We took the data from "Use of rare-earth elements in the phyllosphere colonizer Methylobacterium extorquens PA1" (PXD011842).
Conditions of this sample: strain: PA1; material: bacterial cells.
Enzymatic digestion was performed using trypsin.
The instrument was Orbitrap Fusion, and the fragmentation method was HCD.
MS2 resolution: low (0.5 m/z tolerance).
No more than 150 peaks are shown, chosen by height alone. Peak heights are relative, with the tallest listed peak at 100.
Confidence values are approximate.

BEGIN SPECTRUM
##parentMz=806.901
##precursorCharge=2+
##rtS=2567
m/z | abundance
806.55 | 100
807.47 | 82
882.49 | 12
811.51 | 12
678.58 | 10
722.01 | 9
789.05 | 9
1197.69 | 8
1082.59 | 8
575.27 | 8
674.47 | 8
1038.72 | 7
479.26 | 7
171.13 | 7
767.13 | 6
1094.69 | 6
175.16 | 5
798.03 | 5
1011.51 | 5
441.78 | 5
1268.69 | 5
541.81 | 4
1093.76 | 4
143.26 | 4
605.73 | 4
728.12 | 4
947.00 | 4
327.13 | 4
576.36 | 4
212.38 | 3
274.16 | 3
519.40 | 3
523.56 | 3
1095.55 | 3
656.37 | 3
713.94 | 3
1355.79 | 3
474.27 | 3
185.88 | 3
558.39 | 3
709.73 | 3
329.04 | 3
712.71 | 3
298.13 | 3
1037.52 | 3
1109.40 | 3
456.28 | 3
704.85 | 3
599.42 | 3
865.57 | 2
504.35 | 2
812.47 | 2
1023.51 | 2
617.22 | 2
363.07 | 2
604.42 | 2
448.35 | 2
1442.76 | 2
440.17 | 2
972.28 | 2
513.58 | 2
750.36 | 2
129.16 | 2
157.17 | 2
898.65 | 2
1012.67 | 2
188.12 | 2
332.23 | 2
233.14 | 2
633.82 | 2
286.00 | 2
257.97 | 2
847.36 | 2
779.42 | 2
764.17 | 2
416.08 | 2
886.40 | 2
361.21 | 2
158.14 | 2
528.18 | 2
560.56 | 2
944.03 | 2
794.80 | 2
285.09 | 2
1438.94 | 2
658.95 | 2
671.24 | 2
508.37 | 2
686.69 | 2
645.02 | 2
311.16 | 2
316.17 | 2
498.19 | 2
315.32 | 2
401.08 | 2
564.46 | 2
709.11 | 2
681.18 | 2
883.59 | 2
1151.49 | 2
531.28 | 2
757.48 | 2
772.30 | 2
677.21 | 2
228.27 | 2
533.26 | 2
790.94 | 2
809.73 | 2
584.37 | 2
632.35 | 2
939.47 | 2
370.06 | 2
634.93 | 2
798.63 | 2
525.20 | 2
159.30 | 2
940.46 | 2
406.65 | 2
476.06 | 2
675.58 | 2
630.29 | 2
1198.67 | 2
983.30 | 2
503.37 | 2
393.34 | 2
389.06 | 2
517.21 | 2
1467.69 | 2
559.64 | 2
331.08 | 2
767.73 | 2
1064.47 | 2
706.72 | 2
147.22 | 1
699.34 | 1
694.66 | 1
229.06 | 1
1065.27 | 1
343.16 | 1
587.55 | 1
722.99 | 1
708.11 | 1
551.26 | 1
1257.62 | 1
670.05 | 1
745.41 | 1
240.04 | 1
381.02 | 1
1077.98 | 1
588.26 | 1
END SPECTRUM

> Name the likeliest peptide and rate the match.
GLSSADAEAHVASLER
Posterior probability: 99%

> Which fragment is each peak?
a2	143.26
y1-H2O	157.17
b2	171.13
y1	175.16
b4-H2O	327.13
y8++	441.78
y4	504.35
b6	531.28
y10++	541.81
y5	575.27
y5 13C	576.36
b7-H2O	584.37
y6-H2O	656.37
y6	674.47
y6 13C	675.58
y13++	678.58
y14++	722.01
precursor-H2O++	798.03
y7	811.51
y7 13C	812.47
y8	882.49
y8 13C	883.59
b10	939.47
y9	1011.51
y9 13C	1012.67
y10	1082.59
y11	1197.69
y11 13C	1198.67
y12	1268.69
y13	1355.79
y14	1442.76

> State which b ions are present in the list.
b2, b6 and b10.

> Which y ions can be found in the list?
y1, y4, y5, y6, y7, y8, y9, y10, y11, y12, y13 and y14.

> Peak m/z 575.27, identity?
The peak at m/z 575.27 belongs to y5, i.e. the last 5 residues (ASLER), charge 1+.

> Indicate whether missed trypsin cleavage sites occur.
No missed cleavages.